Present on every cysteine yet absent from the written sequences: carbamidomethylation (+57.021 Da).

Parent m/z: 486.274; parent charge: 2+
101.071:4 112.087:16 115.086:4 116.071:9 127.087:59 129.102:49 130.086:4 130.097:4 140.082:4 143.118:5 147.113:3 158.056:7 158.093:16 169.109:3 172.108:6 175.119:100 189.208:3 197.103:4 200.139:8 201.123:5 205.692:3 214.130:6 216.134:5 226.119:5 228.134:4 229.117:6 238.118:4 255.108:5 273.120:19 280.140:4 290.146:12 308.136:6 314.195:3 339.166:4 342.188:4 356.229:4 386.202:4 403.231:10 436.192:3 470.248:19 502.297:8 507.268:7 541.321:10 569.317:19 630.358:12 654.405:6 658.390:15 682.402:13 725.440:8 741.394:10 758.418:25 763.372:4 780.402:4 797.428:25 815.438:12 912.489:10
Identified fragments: imm. Q (101.071), imm. R-NH3 (112.087), y1-NH3+ (158.093), y1+ (175.119), b2-NH3+ (197.103), b2+ (214.130), a3+ (314.195), b3+ (342.188), b4+ (470.248), y4+ (502.297), y5+ (630.358), y6-NH3+ (741.394), y6+ (758.418), b7-NH3+ (780.402), b7+ (797.428), y7+ (815.438)
Ranking:
1. RGQQDVLR [0.90]
2. RGQQVDLR [0.10]
The peaks leave doubt about the order of one residue pair.
PTMs: none | Theoretical neutral mass: 970.5308 Da | Intensity explained: 42% | Source protein: Fibrillin-2 (FBN2, P35556) | Protein's organism: Homo sapiens | Measured neutral mass: 970.533 Da

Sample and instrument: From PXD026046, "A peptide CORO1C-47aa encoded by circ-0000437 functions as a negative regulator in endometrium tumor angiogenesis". Species: Homo sapiens. Sample details: strain: Ishikawa; material: cells; treatment: anti-HA immunoprecipitation. Peptides were generated by digestion with trypsin. Acquisition: HCD on LTQ Orbitrap Elite.